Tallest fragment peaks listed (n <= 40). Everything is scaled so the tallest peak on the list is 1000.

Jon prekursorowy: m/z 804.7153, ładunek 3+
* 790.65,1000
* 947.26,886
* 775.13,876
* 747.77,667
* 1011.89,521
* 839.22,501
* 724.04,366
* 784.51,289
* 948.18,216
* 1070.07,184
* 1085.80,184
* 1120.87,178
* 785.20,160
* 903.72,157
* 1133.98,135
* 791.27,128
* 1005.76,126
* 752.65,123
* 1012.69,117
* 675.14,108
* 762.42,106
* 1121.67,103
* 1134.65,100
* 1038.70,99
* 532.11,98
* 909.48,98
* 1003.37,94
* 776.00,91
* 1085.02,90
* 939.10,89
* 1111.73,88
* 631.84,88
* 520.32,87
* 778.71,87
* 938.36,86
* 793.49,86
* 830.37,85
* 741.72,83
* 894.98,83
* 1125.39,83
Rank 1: [Carbamyl]-EAFESEKPARSVEFTEEQQK
Assignment confidence: very likely
Competing matches: none
Modified residues: carbamylation on the N-terminus
Monoisotopic mass: 2411.1241 Da
Intensity explained: 60%
Bonds covered: 13 of 19
Source protein: Ribosome-binding ATPase YchF (ychF, P37518)
Protein positions: 170-189
Protein's organism: Bacillus subtilis
Order not shown by the fragments: P8-V12, T15-E16
Annotated peaks: 520.32 b_4 | 532.11 y_4 | 631.84 y_16+++ | 724.04 y_18+++ | 747.77 y_19+++ | 752.65 b_13++ | 762.42 y_6 | 775.13 y_13++ | 839.22 y_14++ | 903.72 y_15++ | 909.48 y_7 | 947.26 y_16++ | 1005.76 b_17++ | 1011.89 y_17++ | 1038.70 y_8 | 1085.02 y_18++ | 1120.87 y_19++ | 1133.98 b_19++

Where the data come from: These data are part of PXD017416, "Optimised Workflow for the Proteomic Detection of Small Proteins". Species sampled: Bacillus subtilis subsp. subtilis str. 168. The peptides come from proteins digested with trypsin. Note that fragmentation was by CID. MS2 resolution: low (0.5 m/z tolerance).